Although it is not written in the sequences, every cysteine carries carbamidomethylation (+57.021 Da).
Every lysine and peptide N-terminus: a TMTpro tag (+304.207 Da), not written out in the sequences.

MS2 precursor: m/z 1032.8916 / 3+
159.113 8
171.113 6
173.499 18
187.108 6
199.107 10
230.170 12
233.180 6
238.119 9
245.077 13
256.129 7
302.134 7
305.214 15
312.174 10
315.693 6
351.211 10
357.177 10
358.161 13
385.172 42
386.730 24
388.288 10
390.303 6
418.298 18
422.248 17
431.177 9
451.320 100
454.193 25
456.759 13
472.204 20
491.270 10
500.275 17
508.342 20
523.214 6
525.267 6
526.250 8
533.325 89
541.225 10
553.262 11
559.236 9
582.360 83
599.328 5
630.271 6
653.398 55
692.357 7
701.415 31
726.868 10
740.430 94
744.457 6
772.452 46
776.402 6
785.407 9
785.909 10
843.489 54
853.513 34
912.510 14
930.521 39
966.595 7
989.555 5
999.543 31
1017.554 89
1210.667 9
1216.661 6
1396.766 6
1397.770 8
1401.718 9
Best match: LDPAAASSPTGESVISVDELISAMK
Confidence: very strong, 99%
Elemental formula: C122[13C]14H228N28[15N]4O46S; Monoisotopic mass: 3095.6557 Da; Error: -0.9 ppm; Explained intensity: 76%; Cleavages seen: 16 of 24; Source protein: Mitochondrial proton/calcium exchanger protein (Letm1, Q5XIN6); Position in protein: 634-658; Stretches of unproven order: P3-A4, P9-E12, S13-I15, S16-V17, D18-E19
Fragment matches: y1 = 451.320, y4 = 740.430, b2 = 533.325, b8 = 1017.554, y2 = 582.360, y3 = 653.398, b6 = 843.489, b5 = 772.452, internal-PTGE = 385.172, b7 = 930.521, y5 = 853.513, b4 = 701.415, b8-H2O = 999.543, internal-PTGES = 472.204, b1 = 418.298, whole tag = 305.214, b7-H2O = 912.510, internal-DE = 245.077, internal-DEL = 358.161, internal-PT = 199.107, y8 = 1210.667, internal-SVDE = 431.177, b12 = 1401.718, internal-PTG-H2O = 238.119, y10 iso1 = 1397.770, internal-SV-CO = 159.113, internal-SVD = 302.134, internal-PTG = 256.129, y6 = 966.595, internal-PT-CO = 171.113, a1 = 390.303, y10 = 1396.766, a5 = 744.457, internal-SV = 187.108, a8 = 989.555

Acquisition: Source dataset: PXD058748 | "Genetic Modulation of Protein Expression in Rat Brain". organism=Rattus norvegicus. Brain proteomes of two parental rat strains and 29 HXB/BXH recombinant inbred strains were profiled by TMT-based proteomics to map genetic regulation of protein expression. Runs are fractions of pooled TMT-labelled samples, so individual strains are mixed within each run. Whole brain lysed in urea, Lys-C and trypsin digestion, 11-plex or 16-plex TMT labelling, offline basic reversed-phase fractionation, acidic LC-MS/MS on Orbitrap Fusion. Conditions of this sample: material: whole brain. Digestion protease: trypsin. Instrument: Orbitrap Fusion (fragmentation by HCD).